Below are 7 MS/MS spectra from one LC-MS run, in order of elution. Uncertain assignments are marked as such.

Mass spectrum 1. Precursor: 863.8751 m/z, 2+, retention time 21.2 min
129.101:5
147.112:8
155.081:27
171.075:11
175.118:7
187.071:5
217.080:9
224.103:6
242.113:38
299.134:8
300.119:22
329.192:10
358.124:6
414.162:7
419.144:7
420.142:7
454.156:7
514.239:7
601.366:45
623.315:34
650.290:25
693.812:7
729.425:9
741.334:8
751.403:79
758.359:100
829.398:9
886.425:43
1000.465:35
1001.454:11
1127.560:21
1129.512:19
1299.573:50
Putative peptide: GEPGSP(ox)GENGAP(ox)GQMGPR
Posterior probability: 65%
Other contenders: GEPGSP(ox)GENGAPGQM(ox)GPR, 10%; something else, 25%
The site of the modification is ambiguous.
Peaks accounted for (top candidate):
int PG 155.081
int P(ox)G 171.075
y1 175.118
b2 187.071
int PGS-H2O 224.103
int PGS 242.113
int P(ox)GQ 299.134
int P(ox)GE 300.119
y3 329.192
int P(ox)GEN 414.162
y13^2 650.290
y14^2 693.812
y7-NH3 741.334
y7 758.359
y8 829.398
y9 886.425
y10 1000.465
y11 1129.512
y13 1299.573

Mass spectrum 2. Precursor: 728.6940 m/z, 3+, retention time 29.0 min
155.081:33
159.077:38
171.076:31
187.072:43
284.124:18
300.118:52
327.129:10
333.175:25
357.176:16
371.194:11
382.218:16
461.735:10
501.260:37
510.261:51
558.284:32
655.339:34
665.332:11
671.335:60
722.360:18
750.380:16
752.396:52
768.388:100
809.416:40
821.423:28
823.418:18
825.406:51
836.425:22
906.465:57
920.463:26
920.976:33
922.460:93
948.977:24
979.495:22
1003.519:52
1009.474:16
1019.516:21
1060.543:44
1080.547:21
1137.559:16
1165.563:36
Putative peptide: GETGPAGRPGEVGPPGPP(ox)GPAGEK
Posterior probability: 55%
Other contenders: GETGPAGRPGEVGPP(ox)GPPGPAGEK, 15%; something else, 30%
The site of the modification is ambiguous.
Peaks accounted for (top candidate):
int GP 155.081
a2 159.077
int P(ox)G 171.076
b2 187.072
int PGE 284.124
b4-H2O 327.129
y3 333.175
int PAGR 382.218
y10^2 461.735
y5 501.260
y11^2 510.261
y6 558.284
y7 671.335
y8-H2O 750.380
y8 768.388
b9 823.418
y9 825.406
y18^2 836.425
y20^2 920.463
y10 922.460
y21^2 948.977
b11 1009.474
y11 1019.516
a13 1137.559
b13 1165.563

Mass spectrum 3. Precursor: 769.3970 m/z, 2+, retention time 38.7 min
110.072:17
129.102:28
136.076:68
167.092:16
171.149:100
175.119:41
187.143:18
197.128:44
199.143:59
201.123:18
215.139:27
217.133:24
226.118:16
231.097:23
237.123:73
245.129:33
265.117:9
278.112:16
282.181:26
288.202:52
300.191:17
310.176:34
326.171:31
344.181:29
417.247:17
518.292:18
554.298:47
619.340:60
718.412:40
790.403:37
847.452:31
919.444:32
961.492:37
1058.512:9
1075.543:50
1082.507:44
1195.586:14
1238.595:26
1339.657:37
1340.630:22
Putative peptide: VVTYNNEVTTEIR
Posterior probability: 99%
Monoisotopic mass: 1536.7784 Da; Precursor error: +0.7 ppm; Cleavages seen: 11 of 12; Protein: Collagen alpha-3(VI) chain (COL6A3, P12111); Residues: 2447-2459
Peaks accounted for:
Y immonium 136.076
a2 171.149
y1 175.119
b2 199.143
int VT 201.123
int TE 231.097
int TY-CO 237.123
int TY 265.117
int YN 278.112
b3-H2O 282.181
y2 288.202
b3 300.191
int TEI-H2O 326.171
int TEI 344.181
y3 417.247
y4 518.292
y5 619.340
y6 718.412
y7 847.452
b8 919.444
y8 961.492
y9-NH3 1058.512
y9 1075.543
y10 1238.595
y11 1339.657

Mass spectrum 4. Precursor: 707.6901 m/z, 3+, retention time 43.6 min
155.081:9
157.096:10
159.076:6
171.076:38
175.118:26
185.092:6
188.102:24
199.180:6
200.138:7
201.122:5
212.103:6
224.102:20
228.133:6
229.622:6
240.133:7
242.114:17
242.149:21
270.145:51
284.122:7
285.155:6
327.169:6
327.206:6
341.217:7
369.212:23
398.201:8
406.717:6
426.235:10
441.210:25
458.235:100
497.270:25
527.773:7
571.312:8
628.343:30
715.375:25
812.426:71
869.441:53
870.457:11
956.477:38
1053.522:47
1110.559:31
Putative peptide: no peptide assigned

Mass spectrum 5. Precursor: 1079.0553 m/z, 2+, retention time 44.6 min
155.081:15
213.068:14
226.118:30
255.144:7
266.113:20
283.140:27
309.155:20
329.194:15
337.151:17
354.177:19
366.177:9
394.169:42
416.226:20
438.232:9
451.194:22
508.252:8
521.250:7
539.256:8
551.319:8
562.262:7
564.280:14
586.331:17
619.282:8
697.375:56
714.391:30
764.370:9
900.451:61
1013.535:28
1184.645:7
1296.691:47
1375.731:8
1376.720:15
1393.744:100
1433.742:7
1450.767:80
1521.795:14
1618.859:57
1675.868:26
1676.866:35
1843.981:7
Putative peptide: GAQGPAGPAGPP(ox)GLIGEQGISGPR
Posterior probability: 70%
Other contenders: something else, 30%
Peaks accounted for:
int GP 155.081
int GPA 226.118
y2-NH3 255.144
int QGP 283.140
y3 329.194
int AQGP 354.177
b5-NH3 394.169
y4 416.226
b7-H2O 521.250
b7 539.256
int PP(ox)GLIG 551.319
y6 586.331
b8-NH3 619.282
y14^2 697.375
y7 714.391
b10 764.370
y9 900.451
y10 1013.535
y13 1296.691
y14-H2O 1375.731
y14-NH3 1376.720
y14 1393.744
y15-NH3 1433.742
y15 1450.767
y16 1521.795
y17 1618.859
y18 1675.868
y18 13C 1676.866
y20 1843.981

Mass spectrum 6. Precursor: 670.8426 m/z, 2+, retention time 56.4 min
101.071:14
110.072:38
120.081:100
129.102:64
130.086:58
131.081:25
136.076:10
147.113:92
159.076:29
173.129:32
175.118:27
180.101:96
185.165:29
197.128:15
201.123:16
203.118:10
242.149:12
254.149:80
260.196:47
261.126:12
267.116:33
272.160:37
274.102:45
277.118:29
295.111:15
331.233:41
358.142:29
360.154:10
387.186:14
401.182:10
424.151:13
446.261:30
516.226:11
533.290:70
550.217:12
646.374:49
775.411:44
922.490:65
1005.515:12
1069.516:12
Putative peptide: ASLM(ox)FEISDALK
Posterior probability: 99%
Monoisotopic mass: 1339.6694 Da; Precursor error: +1.0 ppm; Cleavages seen: 10 of 11; Protein: Target of Nesh-SH3 (ABI3BP, Q7Z7G0); Residues: 289-300
Peaks accounted for:
F immonium 120.081
y1-H2O 129.102
y1-NH3 130.086
a2 131.081
y1 147.113
b2 159.076
int SL-CO 173.129
int SL 201.123
b3-H2O 254.149
y2 260.196
int LM(ox) 261.126
int M(ox)F-CO 267.116
b3 272.160
int SDA 274.102
int FE 277.118
int M(ox)F 295.111
y3 331.233
int ISDA 387.186
b4-H2O 401.182
int M(ox)FE 424.151
y4 446.261
y5 533.290
y6 646.374
y7 775.411
y8 922.490
y9-CH4SO 1005.515
y9 1069.516

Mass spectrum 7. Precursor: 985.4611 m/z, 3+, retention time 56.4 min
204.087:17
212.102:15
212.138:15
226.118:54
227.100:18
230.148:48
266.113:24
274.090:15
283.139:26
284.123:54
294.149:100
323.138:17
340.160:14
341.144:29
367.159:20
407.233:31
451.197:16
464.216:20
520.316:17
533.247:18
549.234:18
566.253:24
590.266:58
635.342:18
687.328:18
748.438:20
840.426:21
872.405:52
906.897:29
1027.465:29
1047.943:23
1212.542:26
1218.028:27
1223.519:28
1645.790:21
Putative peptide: GPEGPQGPP(ox)GHQGPPGPDEC(cam)EILDIIM(ox)K
Posterior probability: 35%
Other contenders: something else, 65%
Peaks accounted for:
int PQ 226.118
y2-CH4SO 230.148
b3-H2O 266.113
int GPQ 283.139
b3 284.123
y2 294.149
b4-H2O 323.138
int GPQG 340.160
b4 341.144
int PGPD 367.159
y3 407.233
int PPGPD 464.216
y4 520.316
int PP(ox)GHQ 533.247
b6-NH3 549.234
b6 566.253
int PP(ox)GHQG 590.266
y5 635.342
y6 748.438
b10-H2O 872.405
b11 1027.465
b13 1212.542
b24^2 1218.028
y14 1645.790

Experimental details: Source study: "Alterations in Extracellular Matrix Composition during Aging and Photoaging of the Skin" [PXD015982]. The sample under study is from Homo sapiens. Cryo-milled skin was extracted step-wise into a cellular fraction (NaCl/CHAPS), a soluble ECM fraction (chaotrope) and an insoluble ECM fraction (CNBr digest). Each fraction was digested by FASP with trypsin and analysed by nanoLC C18 120-min gradient on an LTQ Orbitrap Velos with top-20 CID. Sample details: material: skin, hip; extract: cellular fraction (NaCl/CHAPS). The enzyme used for digestion was trypsin. MS instrument: LTQ Orbitrap Velos.